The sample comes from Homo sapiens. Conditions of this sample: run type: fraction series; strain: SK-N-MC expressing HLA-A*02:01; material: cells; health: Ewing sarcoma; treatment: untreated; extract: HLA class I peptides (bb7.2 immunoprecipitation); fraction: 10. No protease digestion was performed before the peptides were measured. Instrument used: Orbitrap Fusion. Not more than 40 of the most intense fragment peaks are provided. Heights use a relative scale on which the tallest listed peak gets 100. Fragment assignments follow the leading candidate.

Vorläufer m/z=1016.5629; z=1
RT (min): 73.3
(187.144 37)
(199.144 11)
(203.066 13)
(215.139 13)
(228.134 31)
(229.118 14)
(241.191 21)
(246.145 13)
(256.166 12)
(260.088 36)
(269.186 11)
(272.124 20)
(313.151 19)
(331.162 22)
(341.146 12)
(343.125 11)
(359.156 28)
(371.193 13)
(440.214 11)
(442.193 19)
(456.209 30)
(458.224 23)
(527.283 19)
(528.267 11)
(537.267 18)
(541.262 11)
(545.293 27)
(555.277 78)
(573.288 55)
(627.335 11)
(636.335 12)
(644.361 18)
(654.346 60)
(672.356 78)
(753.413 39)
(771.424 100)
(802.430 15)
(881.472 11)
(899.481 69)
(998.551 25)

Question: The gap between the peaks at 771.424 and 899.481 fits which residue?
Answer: Taking the difference yields 128.057, in agreement with glutamine (Q), residue mass 128.059.

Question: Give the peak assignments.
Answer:
| m/z | ion |
|---|---|
| 187.144 | a2 |
| 199.144 | int(VV) |
| 203.066 | int(SD) |
| 215.139 | b2 |
| 228.134 | y2-H2O |
| 246.145 | y2 |
| 256.166 | int(GVV) |
| 260.088 | int(SDG) |
| 272.124 | int(DGV) |
| 359.156 | int(SDGV) |
| 371.193 | int(DGVV) |
| 456.209 | b5-H2O |
| 545.293 | a6 |
| 555.277 | b6-H2O |
| 573.288 | b6 |
| 644.361 | a7 |
| 654.346 | b7-H2O |
| 672.356 | b7 |
| 753.413 | b8-H2O |
| 771.424 | b8 |
| 802.430 | y8 |
| 881.472 | b9-H2O |
| 899.481 | b9 |
| 998.551 | precursor-H2O |

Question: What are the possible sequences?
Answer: TLSDGVVVQV (confidence 0.99)

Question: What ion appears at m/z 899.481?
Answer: m/z: 899.481 | Ion: b9 | Description: the first 9 residues (TLSDGVVVQ), charge 1+